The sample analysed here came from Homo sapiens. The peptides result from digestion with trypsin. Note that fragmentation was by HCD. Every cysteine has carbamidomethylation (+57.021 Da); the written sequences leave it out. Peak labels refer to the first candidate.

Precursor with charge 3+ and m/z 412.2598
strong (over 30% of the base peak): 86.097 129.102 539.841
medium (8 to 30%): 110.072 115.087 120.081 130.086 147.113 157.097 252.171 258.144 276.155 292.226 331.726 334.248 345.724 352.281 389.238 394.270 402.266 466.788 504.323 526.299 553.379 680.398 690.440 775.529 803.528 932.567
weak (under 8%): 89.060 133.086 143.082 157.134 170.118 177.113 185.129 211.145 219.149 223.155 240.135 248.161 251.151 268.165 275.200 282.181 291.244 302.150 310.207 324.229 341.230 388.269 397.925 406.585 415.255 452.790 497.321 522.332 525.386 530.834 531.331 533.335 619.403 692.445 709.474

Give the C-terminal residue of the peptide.
Lysine, i.e. K.

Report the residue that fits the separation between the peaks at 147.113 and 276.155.
The distance between the peaks is 129.042, which fits the residue mass of glutamate (E), 129.043.

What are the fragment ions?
[(147.113, "y1"), (276.155, "y2"), (389.238, "y3"), (526.299, "y4"), (504.323, "y8^2"), (539.841, "y9^2"), (157.097, "b1"), (497.321, "b4"), (709.474, "b6"), (130.086, "y1-17"), (258.144, "y2-18"), (530.834, "y9-18^2"), (531.331, "y9-17^2"), (692.445, "b6-17"), (415.255, "b7-17^2"), (129.102, "a1"), (406.585, "parent-17^3"), (157.134, "int AL-28"), (185.129, "int AL"), (223.155, "int LH-28"), (251.151, "int LH"), (341.230, "int ALR"), (86.097, "imm. L/I"), (110.072, "imm. H")]

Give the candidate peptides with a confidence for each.
(carb)-IALRVLHLEK - 99%

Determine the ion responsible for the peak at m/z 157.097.
What appears at m/z 157.097 is b1, namely the first residue (I), charge 1+.

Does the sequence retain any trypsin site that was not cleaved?
It contains 1, located after R4.